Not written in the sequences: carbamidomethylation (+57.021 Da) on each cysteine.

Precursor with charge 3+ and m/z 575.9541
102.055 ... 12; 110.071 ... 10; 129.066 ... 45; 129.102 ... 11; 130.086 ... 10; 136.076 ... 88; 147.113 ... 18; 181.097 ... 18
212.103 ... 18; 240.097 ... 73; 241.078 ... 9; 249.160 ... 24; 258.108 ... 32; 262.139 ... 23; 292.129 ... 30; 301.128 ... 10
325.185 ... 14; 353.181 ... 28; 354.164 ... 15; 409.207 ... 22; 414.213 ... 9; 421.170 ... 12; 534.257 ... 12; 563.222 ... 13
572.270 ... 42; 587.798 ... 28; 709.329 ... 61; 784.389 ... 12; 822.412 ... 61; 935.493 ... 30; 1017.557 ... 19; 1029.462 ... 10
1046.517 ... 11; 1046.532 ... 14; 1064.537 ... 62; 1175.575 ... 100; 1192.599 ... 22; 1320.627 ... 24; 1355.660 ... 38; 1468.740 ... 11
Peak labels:
y1+ +K: 147.113
y2+ +D: 262.139
y3+ +F: 409.207
y4+ +Y: 572.270
y5+ +H: 709.329
y6+ +I: 822.412
y7+ +I: 935.493
y8+ +E: 1064.537
y9+ +Q: 1192.599
y10+ +Y: 1355.660
y11+ +L: 1468.740
b2+ +EQ: 258.108
b4+ +LY: 534.257
y1-H2O+: 129.102
y1-NH3+: 130.086
y8-H2O+: 1046.532
y9-NH3+: 1175.575
y9-H2O++: 587.798
b2-H2O+: 240.097
b2-NH3+: 241.078
b3-H2O+: 353.181
b3-NH3+: 354.164
a1+: 102.055
YQ internal: 292.129
HY internal: 301.128
IHY internal: 414.213
YQE internal: 421.170
HYFD internal: 563.222
immonium H: 110.071
immonium Y: 136.076
Best candidate: EQLYQEIIHYFDK [99%]
Mods: none
Chemical formula: C81H116N18O24
Precursor error: -0.3 ppm
Bond coverage: 11 of 12
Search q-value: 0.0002
Precursor neutral mass: 1724.840 Da

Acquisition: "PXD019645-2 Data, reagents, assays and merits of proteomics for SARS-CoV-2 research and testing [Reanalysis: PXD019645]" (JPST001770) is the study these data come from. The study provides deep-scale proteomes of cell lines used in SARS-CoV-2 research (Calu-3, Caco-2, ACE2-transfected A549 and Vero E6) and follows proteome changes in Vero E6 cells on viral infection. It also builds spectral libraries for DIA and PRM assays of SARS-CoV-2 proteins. Digestion enzyme: trypsin. These spectra were measured on Orbitrap Fusion Lumos.